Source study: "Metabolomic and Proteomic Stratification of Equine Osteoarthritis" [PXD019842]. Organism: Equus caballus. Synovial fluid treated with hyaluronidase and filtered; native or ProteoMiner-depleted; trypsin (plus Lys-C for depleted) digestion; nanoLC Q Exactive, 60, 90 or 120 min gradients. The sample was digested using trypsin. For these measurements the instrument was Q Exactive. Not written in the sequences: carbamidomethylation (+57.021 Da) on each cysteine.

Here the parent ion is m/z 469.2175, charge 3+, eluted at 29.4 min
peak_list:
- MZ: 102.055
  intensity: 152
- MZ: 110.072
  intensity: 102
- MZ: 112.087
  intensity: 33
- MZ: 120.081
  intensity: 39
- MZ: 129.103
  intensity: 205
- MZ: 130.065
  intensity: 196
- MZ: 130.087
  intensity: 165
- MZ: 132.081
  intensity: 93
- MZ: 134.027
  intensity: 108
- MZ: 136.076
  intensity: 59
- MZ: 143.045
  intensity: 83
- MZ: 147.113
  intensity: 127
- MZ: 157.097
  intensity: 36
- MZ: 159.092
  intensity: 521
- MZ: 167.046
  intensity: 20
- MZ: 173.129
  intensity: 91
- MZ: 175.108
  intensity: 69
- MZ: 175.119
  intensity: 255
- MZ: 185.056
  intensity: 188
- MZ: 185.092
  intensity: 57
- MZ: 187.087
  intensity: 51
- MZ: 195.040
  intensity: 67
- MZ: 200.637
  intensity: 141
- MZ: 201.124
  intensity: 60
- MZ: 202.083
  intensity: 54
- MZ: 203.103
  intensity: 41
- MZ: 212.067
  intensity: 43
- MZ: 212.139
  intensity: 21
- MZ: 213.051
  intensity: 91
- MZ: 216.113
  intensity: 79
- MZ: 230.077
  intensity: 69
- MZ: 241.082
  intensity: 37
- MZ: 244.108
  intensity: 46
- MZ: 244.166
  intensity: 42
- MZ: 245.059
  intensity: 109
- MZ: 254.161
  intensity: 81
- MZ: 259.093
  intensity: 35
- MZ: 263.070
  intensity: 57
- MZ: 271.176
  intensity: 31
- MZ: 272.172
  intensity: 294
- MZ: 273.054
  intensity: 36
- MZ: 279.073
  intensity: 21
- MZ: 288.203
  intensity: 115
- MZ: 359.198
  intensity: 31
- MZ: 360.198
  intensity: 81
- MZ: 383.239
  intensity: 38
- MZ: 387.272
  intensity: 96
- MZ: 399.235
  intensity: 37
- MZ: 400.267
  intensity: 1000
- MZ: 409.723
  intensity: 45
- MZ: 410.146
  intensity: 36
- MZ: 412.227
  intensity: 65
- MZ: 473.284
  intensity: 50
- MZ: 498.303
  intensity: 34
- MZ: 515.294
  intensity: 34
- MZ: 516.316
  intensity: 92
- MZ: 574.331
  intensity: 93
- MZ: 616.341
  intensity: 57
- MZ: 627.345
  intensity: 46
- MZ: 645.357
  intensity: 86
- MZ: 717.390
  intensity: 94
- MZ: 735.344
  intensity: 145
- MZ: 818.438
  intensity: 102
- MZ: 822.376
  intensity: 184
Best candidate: DNDGWTTTDPRK
Posterior probability: 99%
Competing matches: none
Modified residues: none; Monoisotopic mass: 1404.6270 Da; Bond coverage: 7 of 11; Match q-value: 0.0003; Protein: Fibrinogen beta chain (FGB, F6PH38); Position in protein: 415-426; Species: Equus caballus; Order not shown by the fragments: D1-N2, D3-W5, P10-R11
Fragment ions: y1 +K 147.113, y3 +PR 400.267, y3++ 200.637, y4 +D 515.294, y5 +T 616.341, y6 +T 717.390, y6++ 359.198, y7 +T 818.438, y7++ 409.723, b2 +DN 230.077, y1-H2O 129.103, y1-NH3 130.087, y3-NH3 383.239, b2-H2O 212.067, b2-NH3 213.051, a2 202.083, Imm-R-NH3 112.087, Imm-W 159.092